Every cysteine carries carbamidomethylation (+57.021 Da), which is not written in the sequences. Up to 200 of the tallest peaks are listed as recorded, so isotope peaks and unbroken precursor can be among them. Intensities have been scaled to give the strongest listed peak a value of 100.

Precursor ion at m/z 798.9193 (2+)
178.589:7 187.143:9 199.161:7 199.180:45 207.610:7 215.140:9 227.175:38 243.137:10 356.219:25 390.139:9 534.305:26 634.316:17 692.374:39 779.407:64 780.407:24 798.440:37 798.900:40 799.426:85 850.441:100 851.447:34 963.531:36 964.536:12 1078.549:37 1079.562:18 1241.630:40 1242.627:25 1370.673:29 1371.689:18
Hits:
  LLEYDIASGTPVYR, 0.99
Molecular formula: C73H113N17O23
Calculated monoisotopic mass: 1595.8195 Da
Explained intensity: 74%
Protein: DNA, SC005 (AO090005001347, Q2UQ90)
Ion assignments: y4 (534.305); y6 (692.374); y7 (779.407); y8 (850.441); y9 (963.531); y10 (1078.549); y11 (1241.630); y12 (1370.673); b2 (227.175); b3 (356.219); b5 (634.316); a2 (199.180); int(LE-CO) (215.140); int(LE) (243.137); y7 M+1 (780.407); y8 M+1 (851.447); y9 M+1 (964.536); y10 M+1 (1079.562); y11 M+1 (1242.627)

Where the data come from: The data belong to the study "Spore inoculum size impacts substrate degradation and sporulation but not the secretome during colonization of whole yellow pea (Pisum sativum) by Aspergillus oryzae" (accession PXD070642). Organisms in this study: Lathyrus oleraceus and Aspergillus oryzae RIB40. Sample conditions: material: aqueous extract of colonized pea; time: 7 days; medium: whole yellow pea (solid-state fermentation). The protein sample was treated with trypsin for digestion. These spectra were measured on Orbitrap Exploris 480.